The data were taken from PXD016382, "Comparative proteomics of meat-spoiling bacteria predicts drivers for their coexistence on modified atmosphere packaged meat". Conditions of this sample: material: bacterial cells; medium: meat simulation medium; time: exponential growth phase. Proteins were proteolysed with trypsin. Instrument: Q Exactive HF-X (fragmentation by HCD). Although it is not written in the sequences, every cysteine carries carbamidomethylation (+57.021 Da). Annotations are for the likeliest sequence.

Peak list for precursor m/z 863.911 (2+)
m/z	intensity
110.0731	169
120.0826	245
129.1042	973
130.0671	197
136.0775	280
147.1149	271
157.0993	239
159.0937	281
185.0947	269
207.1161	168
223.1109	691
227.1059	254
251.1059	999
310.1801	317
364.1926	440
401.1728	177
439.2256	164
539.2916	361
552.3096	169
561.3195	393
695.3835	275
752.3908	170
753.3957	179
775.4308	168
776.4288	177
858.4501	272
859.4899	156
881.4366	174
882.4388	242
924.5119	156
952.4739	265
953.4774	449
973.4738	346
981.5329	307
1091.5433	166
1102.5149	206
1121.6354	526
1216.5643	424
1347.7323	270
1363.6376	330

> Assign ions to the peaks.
{"y_1 +K": 147.1149, "y_5": 539.2916, "y_7 +GV": 695.3835, "y_8 +Y": 858.4501, "y_9 +D": 973.4738, "y_10 +E": 1102.5149, "y_11 +N": 1216.5643, "y_12 +F": 1363.6376, "b_2 +SY": 251.1059, "b_3 +L": 364.1926, "y_1-H2O": 129.1042, "a_2": 223.1109, "internal GV": 157.0993, "imm F": 120.0826, "imm Y": 136.0775}

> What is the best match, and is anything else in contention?
- SYLFNEDYGVGTSFK	very high, 99%

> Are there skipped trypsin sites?
Count: 0.

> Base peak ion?
Ion b_2 is the peak at m/z 251.1059: the first 2 residues (SY), charge 1+.

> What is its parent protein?
ATP-dependent helicase/nuclease subunit A (addA, A0AAW9JRN0, Carnobacterium maltaromaticum), residues 841 to 855.